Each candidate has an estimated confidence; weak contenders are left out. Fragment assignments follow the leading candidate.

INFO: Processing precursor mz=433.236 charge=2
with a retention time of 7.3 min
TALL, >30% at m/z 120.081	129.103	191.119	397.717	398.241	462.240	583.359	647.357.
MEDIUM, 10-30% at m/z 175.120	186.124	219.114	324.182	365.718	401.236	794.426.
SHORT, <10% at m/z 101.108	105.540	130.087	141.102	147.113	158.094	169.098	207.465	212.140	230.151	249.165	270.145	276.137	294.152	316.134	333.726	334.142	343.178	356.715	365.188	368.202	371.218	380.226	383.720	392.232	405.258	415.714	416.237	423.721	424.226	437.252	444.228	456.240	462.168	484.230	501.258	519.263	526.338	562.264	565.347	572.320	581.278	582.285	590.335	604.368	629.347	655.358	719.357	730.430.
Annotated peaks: 147.113: y1, 294.152: y2, 365.188: y3, 462.240: y4, 590.335: y5, 647.357: y6, 324.182: y6++, 794.426: y7, 397.717: y7++, 219.114: b2, 276.137: b3, 572.320: b6, 719.357: b7, 129.103: y1-H2O, 130.087: y1-NH3, 230.151: y2-CH4SO, 398.241: y4-CH4SO, 444.228: y4-H2O, 526.338: y5-CH4SO, 583.359: y6-CH4SO, 730.430: y7-CH4SO, 365.718: y7-CH4SO++, 655.358: b7-CH4SO, 191.119: a2, 401.236: precursor-CH4SO++, 424.226: precursor-H2O++, 141.102: internal-PA-CO, 169.098: internal-PA, 186.124: internal-GK, 316.134: internal-PAM(ox), 101.108: imm(K), 120.081: imm(F)
Candidate sequences:
* AFGKPAM(ox)K (secure)
Chemical formula: C39H64N10O10S | Calculated mass: 864.4528 Da | Organism: Methanococcus maripaludis | Observed mass: 864.457 Da

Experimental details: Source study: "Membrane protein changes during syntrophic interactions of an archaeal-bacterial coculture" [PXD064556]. The study covers Nitratidesulfovibrio vulgaris str. Hildenborough and Methanococcus maripaludis S2. Recorded for this sample: material: whole cells; medium: CCMA medium, anaerobic, 37 °C; time: stationary phase. Enzyme used for proteolysis: trypsin. Instrument used: Orbitrap Exploris 480. Fragmentation used: HCD.